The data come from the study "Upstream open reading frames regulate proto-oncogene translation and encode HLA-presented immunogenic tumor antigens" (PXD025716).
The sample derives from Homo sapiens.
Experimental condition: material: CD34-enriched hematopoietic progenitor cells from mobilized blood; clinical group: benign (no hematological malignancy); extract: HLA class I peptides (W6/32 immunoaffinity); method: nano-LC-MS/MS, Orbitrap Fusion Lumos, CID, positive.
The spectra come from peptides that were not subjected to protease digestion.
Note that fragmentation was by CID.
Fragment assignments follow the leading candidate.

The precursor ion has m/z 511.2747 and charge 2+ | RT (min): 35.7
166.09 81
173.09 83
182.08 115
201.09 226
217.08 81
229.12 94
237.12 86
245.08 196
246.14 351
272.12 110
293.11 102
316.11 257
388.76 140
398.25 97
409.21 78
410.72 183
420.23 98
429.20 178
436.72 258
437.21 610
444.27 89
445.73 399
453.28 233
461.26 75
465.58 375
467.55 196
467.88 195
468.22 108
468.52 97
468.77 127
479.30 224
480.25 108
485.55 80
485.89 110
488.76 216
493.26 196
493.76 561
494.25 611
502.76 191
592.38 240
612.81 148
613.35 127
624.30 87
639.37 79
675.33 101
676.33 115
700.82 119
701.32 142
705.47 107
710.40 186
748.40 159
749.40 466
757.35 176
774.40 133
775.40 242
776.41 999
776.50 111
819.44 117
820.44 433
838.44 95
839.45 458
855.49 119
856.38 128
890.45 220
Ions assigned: 246.14 -> y2 +NL | 409.21 -> y3 +Y | 624.30 -> y5 +NT | 398.25 -> b4 | 776.41 -> b7 +NTY | 890.45 -> b8 +N | 445.73 -> b8(2+) | 229.12 -> y2-17 | 436.72 -> b8-18(2+) | 437.21 -> b8-17(2+) | 502.76 -> parent-17(2+)
Matches:
#1 GRIANTYNL: 0.99
Modified residues: none
Calculated monoisotopic mass: 1020.5352 Da
Intensity explained: 26%
Bonds covered: 4 of 8
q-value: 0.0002
Further peaks fit a co-eluting peptide: DEALIGKKF, charge 2, m/z 510.79; its peaks: 166.09 -> y1 | 245.08 -> b2 | 316.11 -> b3 | 429.20 -> b4 | 479.30 -> y4 | 592.38 -> y5 | 705.47 -> y6 | 776.50 -> y7 | 855.49 -> b8